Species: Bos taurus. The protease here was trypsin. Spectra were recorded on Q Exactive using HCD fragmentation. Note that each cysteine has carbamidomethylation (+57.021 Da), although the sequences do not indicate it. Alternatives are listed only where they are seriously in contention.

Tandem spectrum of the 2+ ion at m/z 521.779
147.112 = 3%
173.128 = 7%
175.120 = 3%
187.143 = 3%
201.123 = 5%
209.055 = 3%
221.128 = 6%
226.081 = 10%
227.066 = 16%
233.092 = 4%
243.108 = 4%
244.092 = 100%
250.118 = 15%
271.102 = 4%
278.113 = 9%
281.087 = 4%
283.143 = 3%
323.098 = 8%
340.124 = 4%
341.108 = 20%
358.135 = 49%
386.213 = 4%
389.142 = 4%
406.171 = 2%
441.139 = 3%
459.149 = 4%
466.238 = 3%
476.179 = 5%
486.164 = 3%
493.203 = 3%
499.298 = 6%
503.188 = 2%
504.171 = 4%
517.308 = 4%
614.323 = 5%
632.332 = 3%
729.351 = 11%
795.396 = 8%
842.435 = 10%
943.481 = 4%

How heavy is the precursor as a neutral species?
1041.543 Da [(m/z − 1.00728) × 2].

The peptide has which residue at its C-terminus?
Arginine, symbol R.

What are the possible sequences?
VTIDDLPNR
Match confidence: 0.99

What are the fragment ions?
175.120 → y1
386.213 → y3
499.298 → y4
614.323 → y5
729.351 → y6
842.435 → y7
943.481 → y8
201.123 → b2
173.128 → a2

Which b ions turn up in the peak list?
b2.

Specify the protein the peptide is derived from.
Death-inducer obliterator 1 (DIDO1, E1BCR2), residues 1442 to 1450.

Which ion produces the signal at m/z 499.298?
The ion y4 gives the peak at m/z 499.298; it corresponds to the last 4 residues (LPNR), charge 1+.